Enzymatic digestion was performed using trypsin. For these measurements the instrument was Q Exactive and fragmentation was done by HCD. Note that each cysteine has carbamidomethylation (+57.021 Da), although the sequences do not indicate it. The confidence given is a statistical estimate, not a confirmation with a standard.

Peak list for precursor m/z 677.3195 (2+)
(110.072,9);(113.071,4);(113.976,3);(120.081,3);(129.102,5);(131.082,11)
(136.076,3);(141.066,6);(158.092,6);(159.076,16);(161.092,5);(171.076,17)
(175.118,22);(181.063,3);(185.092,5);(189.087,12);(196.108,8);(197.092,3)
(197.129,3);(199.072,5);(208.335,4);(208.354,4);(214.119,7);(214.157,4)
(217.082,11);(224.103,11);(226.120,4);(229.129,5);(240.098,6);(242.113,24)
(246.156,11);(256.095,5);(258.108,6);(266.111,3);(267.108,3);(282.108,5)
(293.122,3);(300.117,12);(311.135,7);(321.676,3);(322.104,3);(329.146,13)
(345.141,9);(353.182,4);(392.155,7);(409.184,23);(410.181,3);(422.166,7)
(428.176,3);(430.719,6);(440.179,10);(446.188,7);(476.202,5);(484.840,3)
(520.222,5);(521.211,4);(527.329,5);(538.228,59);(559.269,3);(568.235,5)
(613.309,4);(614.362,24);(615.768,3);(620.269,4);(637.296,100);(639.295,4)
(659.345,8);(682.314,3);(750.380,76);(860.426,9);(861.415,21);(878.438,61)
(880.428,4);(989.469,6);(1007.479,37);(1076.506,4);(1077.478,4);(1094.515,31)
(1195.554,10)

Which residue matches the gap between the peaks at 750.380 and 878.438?
The distance between the peaks is 128.058, which fits the residue mass of glutamine (Q), 128.059.

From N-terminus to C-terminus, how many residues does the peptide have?
12 amino acid residues.

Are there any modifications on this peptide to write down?
Yes. Present: dioxidation on M10.

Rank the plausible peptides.
1. GTTSEQIVEM[+31.9898]AR - 0.90

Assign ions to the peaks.
131.082 (a2), 141.066 (b2-H2O), 158.092 (y1-NH3), 159.076 (b2), 161.092 (internal TS-CO), 171.076 (internal TS-H2O), 175.118 (y1), 189.087 (internal TS), 199.072 (internal SE-H2O), 217.082 (internal SE), 229.129 (y2-NH3), 240.098 (internal EQ-H2O), 242.113 (b3-H2O), 246.156 (y2), 258.108 (internal EQ), 329.146 (b4-H2O), 345.141 (internal SEQ), 392.155 (y3-NH3), 409.184 (y3), 430.719 (y7-H2O^2+), 446.188 (internal TSEQ), 476.202 (b5), 520.222 (y4-H2O), 538.228 (y4), 620.269 (y5-NH3), 637.296 (y5), 750.380 (y6), 860.426 (y7-H2O), 861.415 (y7-NH3), 878.438 (y7), 989.469 (y8-H2O), 1007.479 (y8), 1076.506 (y9-H2O), 1077.478 (y9-NH3), 1094.515 (y9), 1195.554 (y10)

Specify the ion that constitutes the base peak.
The ion y5 gives the peak at m/z 637.296; it corresponds to the last 5 residues (VEMAR), charge 1+.